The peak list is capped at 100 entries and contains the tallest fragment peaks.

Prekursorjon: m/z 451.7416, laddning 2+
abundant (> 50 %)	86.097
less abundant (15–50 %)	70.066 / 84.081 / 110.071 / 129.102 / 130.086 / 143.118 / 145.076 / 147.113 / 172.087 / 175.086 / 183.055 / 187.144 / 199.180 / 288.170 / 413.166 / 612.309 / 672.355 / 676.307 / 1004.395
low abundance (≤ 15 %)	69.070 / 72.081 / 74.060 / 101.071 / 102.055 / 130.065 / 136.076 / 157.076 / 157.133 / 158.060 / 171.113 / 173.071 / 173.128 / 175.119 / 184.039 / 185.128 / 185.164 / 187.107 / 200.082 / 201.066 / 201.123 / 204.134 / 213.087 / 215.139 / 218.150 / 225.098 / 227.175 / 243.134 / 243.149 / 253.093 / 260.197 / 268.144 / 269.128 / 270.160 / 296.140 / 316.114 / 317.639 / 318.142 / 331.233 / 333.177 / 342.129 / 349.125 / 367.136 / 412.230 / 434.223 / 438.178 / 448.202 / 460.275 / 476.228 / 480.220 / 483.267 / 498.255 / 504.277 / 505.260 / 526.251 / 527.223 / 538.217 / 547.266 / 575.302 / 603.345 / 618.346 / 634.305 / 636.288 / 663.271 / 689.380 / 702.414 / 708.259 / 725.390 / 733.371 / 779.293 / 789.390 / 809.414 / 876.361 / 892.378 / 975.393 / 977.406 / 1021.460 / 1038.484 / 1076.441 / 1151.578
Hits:
1. ILEAGM(+15.99)PR 45%
2. ILEAGMP(+15.99)R 30%
The fragments leave the site open.
Neutral mass: 901.469 Da
Interpreted peaks for the first candidate:
m/z 175.119: y1
m/z 476.228: y4
m/z 547.266: y5
m/z 676.307: y6
m/z 789.390: y7
m/z 227.175: b2
m/z 412.230: y4-64
m/z 483.267: y5-64
m/z 612.309: y6-64
m/z 725.390: y7-64
m/z 199.180: a2
m/z 70.066: imm(P)
m/z 86.097: imm(L/I)
m/z 102.055: imm(E)

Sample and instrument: The sample was sourced from Nitrososphaera viennensis EN76. Conditions of this sample: strain: EN76; material: membrane fraction; medium: freshwater medium with ammonium chloride and pyruvate; setting: continuous bioreactor culture; extract: n-dodecyl-beta-D-maltoside solubilised membrane proteins, gel bands. Digestion protease: trypsin. MS instrument: Q Exactive HF. Fragment m/z values are singly charged equivalents where a charge could be assigned, and as recorded otherwise.